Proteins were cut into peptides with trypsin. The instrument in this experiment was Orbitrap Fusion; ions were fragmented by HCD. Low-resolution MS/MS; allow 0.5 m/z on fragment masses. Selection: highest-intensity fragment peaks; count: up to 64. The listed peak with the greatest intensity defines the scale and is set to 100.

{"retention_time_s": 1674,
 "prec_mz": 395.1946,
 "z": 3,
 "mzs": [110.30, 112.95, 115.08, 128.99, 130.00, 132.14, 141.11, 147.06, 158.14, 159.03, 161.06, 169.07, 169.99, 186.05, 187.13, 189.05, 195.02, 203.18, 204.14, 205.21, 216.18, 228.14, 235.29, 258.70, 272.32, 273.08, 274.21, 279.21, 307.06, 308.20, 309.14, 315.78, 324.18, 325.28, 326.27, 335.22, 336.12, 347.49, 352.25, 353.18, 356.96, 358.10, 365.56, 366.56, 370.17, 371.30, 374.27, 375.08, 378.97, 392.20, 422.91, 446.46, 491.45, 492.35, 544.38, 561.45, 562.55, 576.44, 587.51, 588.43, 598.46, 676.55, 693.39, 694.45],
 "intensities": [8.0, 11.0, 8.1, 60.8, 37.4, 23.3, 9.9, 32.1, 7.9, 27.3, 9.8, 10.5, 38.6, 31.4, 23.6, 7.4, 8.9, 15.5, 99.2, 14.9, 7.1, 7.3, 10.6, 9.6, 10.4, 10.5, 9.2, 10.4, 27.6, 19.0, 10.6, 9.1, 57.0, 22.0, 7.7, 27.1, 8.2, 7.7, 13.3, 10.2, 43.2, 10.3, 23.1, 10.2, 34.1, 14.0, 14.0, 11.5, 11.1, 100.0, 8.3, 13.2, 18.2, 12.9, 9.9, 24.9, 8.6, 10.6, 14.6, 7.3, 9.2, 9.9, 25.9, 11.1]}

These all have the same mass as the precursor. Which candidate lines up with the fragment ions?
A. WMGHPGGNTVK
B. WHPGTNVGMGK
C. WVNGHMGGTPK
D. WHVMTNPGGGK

B: WHPGTNVGMGK.

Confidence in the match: secure
Fragment assignments: 110.30 = imm H, 147.06 = y1, 204.14 = y2, 324.18 = b2, 335.22 = y3, 347.49 = b6(2+), 392.20 = y4, 693.39 = b6, 694.45 = b6 M+1